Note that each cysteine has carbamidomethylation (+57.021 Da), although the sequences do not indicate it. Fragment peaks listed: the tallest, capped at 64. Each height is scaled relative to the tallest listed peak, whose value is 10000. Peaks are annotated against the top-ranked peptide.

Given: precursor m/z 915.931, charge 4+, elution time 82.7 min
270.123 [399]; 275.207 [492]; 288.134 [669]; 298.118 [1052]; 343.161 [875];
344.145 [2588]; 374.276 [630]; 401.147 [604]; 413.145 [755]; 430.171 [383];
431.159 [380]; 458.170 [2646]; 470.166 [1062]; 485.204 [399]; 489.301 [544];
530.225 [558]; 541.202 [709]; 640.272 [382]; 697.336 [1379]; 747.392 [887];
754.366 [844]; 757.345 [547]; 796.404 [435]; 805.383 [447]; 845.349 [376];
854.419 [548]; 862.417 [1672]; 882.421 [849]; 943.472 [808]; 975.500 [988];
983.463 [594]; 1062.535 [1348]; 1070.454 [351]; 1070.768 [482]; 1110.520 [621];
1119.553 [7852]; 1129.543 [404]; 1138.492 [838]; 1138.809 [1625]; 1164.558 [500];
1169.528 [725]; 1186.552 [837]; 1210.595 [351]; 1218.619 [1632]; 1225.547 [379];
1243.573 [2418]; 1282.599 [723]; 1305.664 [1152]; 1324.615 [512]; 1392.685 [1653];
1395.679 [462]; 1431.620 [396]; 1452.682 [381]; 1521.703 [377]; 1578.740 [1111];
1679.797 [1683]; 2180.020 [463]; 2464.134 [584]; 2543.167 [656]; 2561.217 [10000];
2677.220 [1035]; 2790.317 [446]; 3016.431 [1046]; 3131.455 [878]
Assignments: 275.207 y2 +KK, 374.276 y3 +V, 489.301 y4 +D, 747.392 y6 +EE, 862.417 y7 +D, 975.500 y8 +L, 1062.535 y9 +S, 1119.553 y10 +G, 1218.619 y11 +V, 1305.664 y12 +S, 1392.685 y13 +S, 1521.703 y14 +E, 1578.740 y15 +G, 1679.797 y16 +T, 2180.020 y20, 2464.134 y22 +HF, 2561.217 y23 +P, 854.419 y23+++, 3016.431 y28, 3131.455 y29 +D, 344.145 b3 +DVE, 530.225 b4 +W, 2543.167 y23-H2O, 1169.528 b21-H2O++, 343.161 int DGAV, 413.145 int EWD-H2O, 430.171 int WDGA, 431.159 int EWD, 754.366 int PHFSWV
Top hit: DVEWDGAVLDPHFSWVQTGESSVGSLDEEDVKK (confidence 0.99)
Mods: none
Chemical formula: C161H238N40O58
Explained intensity: 62%
Backbone bonds with an ion: 20 of 32
Taxon: Sordaria macrospora
Observed mass: 3659.695 Da

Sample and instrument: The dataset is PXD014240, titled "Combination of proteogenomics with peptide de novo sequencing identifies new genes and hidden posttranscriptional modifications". This one is from Sordaria macrospora. Experimental condition: strain: R19027 (wild type); genotype: wild type; genome: PRJNA391581; material: mycelium; time: 7 days; medium: BMM liquid medium; method: trypsin digestion, pH 8. The peptides come from proteins digested with trypsin.